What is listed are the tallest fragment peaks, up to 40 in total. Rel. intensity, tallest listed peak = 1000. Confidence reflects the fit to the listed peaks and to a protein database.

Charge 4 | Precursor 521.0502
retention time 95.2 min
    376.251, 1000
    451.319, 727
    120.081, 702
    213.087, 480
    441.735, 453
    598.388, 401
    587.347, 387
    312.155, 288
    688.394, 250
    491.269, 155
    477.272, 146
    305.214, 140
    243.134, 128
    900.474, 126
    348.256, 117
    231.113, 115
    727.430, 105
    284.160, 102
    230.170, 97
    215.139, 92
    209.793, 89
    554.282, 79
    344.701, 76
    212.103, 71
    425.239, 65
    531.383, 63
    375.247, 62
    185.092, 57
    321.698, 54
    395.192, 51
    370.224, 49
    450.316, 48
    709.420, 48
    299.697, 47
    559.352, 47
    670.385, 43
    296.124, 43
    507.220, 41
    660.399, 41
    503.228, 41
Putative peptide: (tmtpro)-APNTPDVLEIEFK(tmtpro) [firm, 99%]
Mods: a TMTpro tag on the N-terminus and a TMTpro tag on K13
Mass error: +0.7 ppm
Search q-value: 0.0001
Organism: Rattus norvegicus
Neutral mass: 2080.172 Da
Marked peaks: 120.081 is imm. F, 185.092 is int. PD-CO, 212.103 is int. PN, 213.087 is int. PD, 215.139 is int. LE-CO, 243.134 is int. LE, 299.697 is y2²⁺, 305.214 is intact tag, 312.155 is int. PDV, 348.256 is a1, 376.251 is b1, 425.239 is int. PDVL, 451.319 is y1, 554.282 is int. PDVLE, 559.352 is a3, 587.347 is b3, 598.388 is y2, 660.399 is a4, 670.385 is b4-H2O, 688.394 is b4, 709.420 is y3-H2O, 727.430 is y3, 900.474 is b6

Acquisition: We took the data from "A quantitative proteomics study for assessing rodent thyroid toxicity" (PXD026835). Species: Rattus norvegicus. Sample conditions: strain: Wistar (RjHan:WI), male; material: liver; fraction: 2. The protein sample was treated with trypsin for digestion. Precursors were fragmented using HCD; instrument: Q Exactive HF.